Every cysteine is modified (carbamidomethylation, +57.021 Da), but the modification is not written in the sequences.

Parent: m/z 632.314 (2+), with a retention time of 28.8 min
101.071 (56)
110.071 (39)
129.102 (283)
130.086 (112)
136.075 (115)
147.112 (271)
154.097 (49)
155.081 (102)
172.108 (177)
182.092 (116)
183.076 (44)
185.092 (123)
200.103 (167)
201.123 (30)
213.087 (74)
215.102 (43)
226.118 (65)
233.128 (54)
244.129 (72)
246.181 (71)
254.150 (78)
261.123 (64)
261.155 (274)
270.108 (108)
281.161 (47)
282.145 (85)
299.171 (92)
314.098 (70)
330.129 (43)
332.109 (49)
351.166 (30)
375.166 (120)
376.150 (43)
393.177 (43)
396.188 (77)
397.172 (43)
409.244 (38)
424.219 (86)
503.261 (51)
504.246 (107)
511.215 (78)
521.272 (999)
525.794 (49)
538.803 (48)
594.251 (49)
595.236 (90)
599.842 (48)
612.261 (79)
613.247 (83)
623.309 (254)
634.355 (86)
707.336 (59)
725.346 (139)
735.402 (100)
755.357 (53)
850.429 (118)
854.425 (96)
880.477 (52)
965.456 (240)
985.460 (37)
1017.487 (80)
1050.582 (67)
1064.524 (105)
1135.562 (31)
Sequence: QAVDDTLPYNK
Probability correct: 99%
PTMs: none; Molecular formula: C55H86N14O20; Calculated mass: 1262.6143 Da; Share of listed intensity explained: 76%; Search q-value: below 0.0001; Taxon: Prevotella intermedia; Measured neutral mass: 1262.613 Da
Interpreted peaks:
147.112 y1
261.155 y2
424.219 y3
521.272 y4
634.355 y5
735.402 y6
850.429 y7
965.456 y8
1064.524 y9
1135.562 y10
200.103 b2
299.171 b3
129.102 y1-H2O
130.086 y1-NH3
244.129 y2-NH3
503.261 y4-H2O
504.246 y4-NH3
182.092 b2-H2O
183.076 b2-NH3
281.161 b3-H2O
282.145 b3-NH3
396.188 b4-H2O
397.172 b4-NH3
511.215 b5-H2O
612.261 b6-H2O
613.247 b6-NH3
725.346 b7-H2O
985.460 b9-H2O
101.071 a1
172.108 a2
623.309 prec-H2O 2+
215.102 int. VD
233.128 int. PY-CO
261.123 int. PY
314.098 int. DDT-H2O
330.129 int. VDD
332.109 int. DDT
375.166 int. PYN
136.075 Imm-Y

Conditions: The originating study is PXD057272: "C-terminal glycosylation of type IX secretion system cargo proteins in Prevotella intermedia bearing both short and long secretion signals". Sample: Prevotella intermedia ATCC 25611 = DSM 20706. The sample: strain: ATCC 25611; medium: brain-heart infusion and tryptic soy broth with hemin, vitamin K and cysteine; time: 24 h growth. Digestion of the proteins employed trypsin. Recorded on Orbitrap Fusion Lumos.